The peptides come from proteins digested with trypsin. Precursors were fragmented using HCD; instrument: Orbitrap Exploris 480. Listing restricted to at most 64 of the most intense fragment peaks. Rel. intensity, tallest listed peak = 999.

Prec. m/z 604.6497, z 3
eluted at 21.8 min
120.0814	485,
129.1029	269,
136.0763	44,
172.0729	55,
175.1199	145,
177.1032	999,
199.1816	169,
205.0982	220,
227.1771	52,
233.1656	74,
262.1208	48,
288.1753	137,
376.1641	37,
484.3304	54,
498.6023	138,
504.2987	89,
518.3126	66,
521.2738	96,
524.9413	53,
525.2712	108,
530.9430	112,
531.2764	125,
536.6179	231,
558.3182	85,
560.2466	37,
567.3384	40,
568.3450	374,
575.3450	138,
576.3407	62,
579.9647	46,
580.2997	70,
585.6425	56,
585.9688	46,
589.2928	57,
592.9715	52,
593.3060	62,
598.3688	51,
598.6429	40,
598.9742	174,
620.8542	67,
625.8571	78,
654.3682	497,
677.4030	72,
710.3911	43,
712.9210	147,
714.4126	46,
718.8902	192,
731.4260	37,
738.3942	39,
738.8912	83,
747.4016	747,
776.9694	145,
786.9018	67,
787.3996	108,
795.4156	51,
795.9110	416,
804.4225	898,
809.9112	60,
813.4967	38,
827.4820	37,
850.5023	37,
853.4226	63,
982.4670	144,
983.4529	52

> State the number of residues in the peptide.
Residues: 16.

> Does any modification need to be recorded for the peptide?
No reportable modification.

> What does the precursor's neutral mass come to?
By the relation M = (m/z − 1.00728) × 3, M is 1810.927 Da.

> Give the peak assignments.
| m/z | ion |
|---|---|
| 177.1032 | a2 |
| 804.4225 | y14++ |
| 747.4016 | y13++ |
| 654.3682 | y11++ |
| 120.0814 | immonium F |
| 795.9110 | y14-NH3++ |
| 568.3450 | y9++ |
| 536.6179 | y14+++ |
| 205.0982 | b2 |
| 718.8902 | y12++ |
| 598.9742 | precursor-NH3+++ |
| 175.1199 | y1 |
| 498.6023 | y13+++ |
| 575.3450 | y4 |
| 288.1753 | y4++ |
| 504.2987 | y8++ |
| 558.3182 | y4-NH3 |
| 738.8912 | y13-NH3++ |
| 625.8571 | y10++ |
| 585.6425 | y15+++ |
| 172.0729 | NG internal |
| 795.4156 | y14-H2O++ |
| 262.1208 | FN internal |
| 714.4126 | y6-NH3 |
| 136.0763 | immonium Y |
| 598.6429 | precursor-H2O+++ |
| 738.3942 | y13-H2O++ |
| 376.1641 | b4 |

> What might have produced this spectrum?
GFNGEGDKYLGVPFRR (prob. 0.99)